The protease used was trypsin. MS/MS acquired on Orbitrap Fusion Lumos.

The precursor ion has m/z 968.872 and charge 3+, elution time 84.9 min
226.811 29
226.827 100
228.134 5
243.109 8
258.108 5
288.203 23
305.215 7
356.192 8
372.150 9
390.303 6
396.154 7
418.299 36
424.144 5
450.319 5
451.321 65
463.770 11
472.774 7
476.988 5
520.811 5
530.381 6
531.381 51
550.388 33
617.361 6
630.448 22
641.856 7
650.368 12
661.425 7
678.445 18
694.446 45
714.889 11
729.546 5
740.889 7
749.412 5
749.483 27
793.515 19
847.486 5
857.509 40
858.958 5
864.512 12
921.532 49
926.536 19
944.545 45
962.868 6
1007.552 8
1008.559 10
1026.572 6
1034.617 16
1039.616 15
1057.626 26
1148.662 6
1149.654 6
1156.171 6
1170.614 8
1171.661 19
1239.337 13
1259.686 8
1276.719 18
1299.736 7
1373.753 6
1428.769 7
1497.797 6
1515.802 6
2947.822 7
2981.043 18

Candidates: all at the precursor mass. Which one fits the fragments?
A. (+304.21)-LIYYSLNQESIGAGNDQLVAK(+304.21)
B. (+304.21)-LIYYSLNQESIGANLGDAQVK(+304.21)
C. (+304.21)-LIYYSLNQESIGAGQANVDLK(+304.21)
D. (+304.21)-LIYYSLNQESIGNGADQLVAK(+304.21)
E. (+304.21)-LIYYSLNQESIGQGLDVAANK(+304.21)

Final answer: B, (+304.21)-LIYYSLNQESIGANLGDAQVK(+304.21).

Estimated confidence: confident
Peak annotations:
mz,ion
228.134,LN internal
243.109,NQ internal
258.108,QE internal
305.215,tag ion
356.192,LNQ internal
372.150,NQE internal
390.303,a(1)
418.299,b(1)
451.321,y(1)
531.381,b(2)
550.388,y(2)
661.425,y(3)-NH3
678.445,y(3)
694.446,b(3)
749.483,y(4)
847.486,y(5)-NH3
857.509,b(4)
858.958,y(14)-NH3^2
864.512,y(5)
921.532,y(6)
926.536,b(5)-H2O
944.545,b(5)
962.868,precursor-H2O^3
1034.617,y(7)
1039.616,b(6)-H2O
1057.626,b(6)
1148.662,y(8)
1171.661,b(7)
1259.686,y(10)-NH3
1276.719,y(10)
1299.736,b(8)
1428.769,b(9)
1497.797,b(10)-H2O
1515.802,b(10)